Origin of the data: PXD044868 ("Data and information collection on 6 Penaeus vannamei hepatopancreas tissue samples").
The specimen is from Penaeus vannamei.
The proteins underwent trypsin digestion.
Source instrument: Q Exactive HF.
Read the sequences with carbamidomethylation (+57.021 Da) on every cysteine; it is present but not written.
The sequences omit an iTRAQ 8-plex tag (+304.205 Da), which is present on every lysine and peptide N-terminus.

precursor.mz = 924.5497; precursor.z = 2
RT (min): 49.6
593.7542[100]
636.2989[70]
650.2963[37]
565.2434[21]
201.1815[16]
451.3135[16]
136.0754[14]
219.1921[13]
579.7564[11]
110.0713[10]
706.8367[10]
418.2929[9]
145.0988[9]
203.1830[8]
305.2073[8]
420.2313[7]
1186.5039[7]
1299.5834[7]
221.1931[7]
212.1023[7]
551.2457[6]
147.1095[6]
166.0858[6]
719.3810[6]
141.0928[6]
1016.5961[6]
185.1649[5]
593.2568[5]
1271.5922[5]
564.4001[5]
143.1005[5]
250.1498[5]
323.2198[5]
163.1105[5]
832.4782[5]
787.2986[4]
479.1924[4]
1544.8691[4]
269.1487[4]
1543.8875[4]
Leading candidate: LEGDLLAMHLK [fairly confident, 90%]
PTMs: only the fixed ones
Chemical formula: C69[13C]14H142N20[15N]2O22S
Calculated mass: 1847.0800 Da
Precursor mass error: +2.6 ppm
Share of listed intensity explained: 12%
Cleavages seen: 6 of 10
Protein's organism: Penaeus vannamei
Neutral mass: 1847.085 Da
Matched peaks:
y1	451.3135
y2	564.4001
b1	418.2929
b4	719.3810
b5	832.4782
b7	1016.5961
imm. H	110.0713